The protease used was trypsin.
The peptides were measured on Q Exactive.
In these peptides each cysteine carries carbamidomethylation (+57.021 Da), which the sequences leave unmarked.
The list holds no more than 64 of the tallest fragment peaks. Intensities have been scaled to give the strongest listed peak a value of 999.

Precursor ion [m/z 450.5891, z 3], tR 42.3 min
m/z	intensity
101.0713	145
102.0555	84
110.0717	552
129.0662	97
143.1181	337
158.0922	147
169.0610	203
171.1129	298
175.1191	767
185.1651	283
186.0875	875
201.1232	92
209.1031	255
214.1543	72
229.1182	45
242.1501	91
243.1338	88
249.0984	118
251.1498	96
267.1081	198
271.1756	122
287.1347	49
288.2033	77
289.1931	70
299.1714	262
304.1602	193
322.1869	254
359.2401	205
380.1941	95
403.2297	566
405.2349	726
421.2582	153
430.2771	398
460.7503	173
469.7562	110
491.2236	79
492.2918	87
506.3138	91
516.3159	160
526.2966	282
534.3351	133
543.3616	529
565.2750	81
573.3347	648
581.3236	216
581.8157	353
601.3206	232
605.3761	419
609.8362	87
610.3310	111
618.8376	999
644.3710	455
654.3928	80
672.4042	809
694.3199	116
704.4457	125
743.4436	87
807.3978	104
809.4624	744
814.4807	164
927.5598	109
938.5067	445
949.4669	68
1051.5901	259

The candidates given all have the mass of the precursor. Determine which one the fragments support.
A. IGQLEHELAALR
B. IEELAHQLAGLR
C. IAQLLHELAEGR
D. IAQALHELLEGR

A fits best.

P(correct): 99%
Ion assignments:
101.0713 immonium Q
102.0555 immonium E
110.0717 immonium H
143.1181 a(2)
158.0922 y(1)-NH3
171.1129 b(2)
175.1191 y(1)
186.0875 int(GQ)
214.1543 int(QL-CO)
242.1501 int(QL)
243.1338 int(LE)
249.0984 int(EH-H2O)
267.1081 int(EH)
271.1756 a(3)
288.2033 y(2)
299.1714 b(3)
359.2401 y(3)
380.1941 int(LEH)
405.2349 y(7)^2
430.2771 y(4)
460.7503 b(8)^2
469.7562 y(8)^2
526.2966 y(9)^2
543.3616 y(5)
581.3236 y(10)-H2O^2
581.8157 y(10)-NH3^2
609.8362 y(11)-H2O^2
610.3310 y(11)-NH3^2
618.8376 y(11)^2
654.3928 y(6)-H2O
672.4042 y(6)
807.3978 b(7)
809.4624 y(7)
938.5067 y(8)
1051.5901 y(9)
Likely interfering peptide: VIAHLAVAGLVER [z=3] - y(2) 304.1602, y(3) 403.2297, b(4) 421.2582, y(4) 516.3159, y(5) 573.3347, b(6) 605.3761, y(6) 644.3710, b(7) 704.4457, y(7) 743.4436, y(8) 814.4807, y(9) 927.5598